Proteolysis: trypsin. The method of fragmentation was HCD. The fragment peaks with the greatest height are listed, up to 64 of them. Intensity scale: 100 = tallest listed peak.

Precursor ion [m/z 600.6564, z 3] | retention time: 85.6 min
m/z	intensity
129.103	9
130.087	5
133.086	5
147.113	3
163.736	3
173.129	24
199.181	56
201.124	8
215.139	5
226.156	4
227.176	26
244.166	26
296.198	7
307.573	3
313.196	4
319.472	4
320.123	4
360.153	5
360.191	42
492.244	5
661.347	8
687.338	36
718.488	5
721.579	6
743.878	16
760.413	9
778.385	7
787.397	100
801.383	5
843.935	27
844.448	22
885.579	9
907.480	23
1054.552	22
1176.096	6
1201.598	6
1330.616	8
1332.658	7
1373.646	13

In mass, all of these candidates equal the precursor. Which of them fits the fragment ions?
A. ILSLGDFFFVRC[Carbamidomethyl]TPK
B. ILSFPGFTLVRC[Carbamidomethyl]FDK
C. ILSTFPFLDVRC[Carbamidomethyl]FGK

Pick A, ILSLGDFFFVRC[Carbamidomethyl]TPK. Looking at matched b and y ions, we get 11 for A, 5 for B and 5 for C.

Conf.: 0.99
Peak labels:
m/z 787.397: y13++
m/z 199.181: a2+
m/z 687.338: y11++
m/z 843.935: y14++
m/z 244.166: y2+
m/z 227.176: b2+
m/z 173.129: internal LS-CO
m/z 907.480: y7+
m/z 1054.552: y8+
m/z 743.878: y12++
m/z 760.413: y6+
m/z 129.103: y1-H2O+
m/z 661.347: y5+
m/z 201.124: internal LS
m/z 296.198: b3-H2O+
m/z 778.385: y13-H2O++
m/z 130.087: y1-NH3+
m/z 226.156: y2-H2O+
m/z 320.123: internal GDF
m/z 147.113: y1+